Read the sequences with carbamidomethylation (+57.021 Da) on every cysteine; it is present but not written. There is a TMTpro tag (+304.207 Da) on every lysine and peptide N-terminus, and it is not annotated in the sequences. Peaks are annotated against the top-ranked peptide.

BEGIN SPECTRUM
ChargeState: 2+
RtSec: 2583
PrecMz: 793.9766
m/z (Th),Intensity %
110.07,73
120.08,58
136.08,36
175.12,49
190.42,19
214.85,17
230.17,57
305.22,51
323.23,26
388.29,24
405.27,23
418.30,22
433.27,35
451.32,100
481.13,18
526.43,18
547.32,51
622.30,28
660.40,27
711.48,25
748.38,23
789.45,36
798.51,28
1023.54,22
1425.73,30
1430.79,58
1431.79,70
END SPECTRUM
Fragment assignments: y1 +K 451.32, y3 +FI 711.48, y4 +S 798.51, b1 +Q 433.27, b2 +N 547.32, b3 +L 660.40, b4 +E 789.45, b6 +SF 1023.54, a1 405.27, imm F 120.08, intact tag 305.22
Proposed peptide: QNLESFIK, 0.99
PTMs: only the fixed ones | Precursor mass error: +3.9 ppm | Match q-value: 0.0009 | From protein: Terminal uridylyltransferase 7 (Tut7, Q5BLK4) | Location: 1023-1030 | Observed mass: 1585.939 Da | Stretches of unproven order: none

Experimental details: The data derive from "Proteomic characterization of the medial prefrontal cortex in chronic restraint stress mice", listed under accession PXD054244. The material is from Mus musculus. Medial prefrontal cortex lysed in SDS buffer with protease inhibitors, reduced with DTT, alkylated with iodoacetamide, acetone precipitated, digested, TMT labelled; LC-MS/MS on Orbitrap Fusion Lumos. Experimental condition: material: medial prefrontal cortex. Peptides were generated by digestion with trypsin. Mass spectrometer used: Orbitrap Fusion Lumos.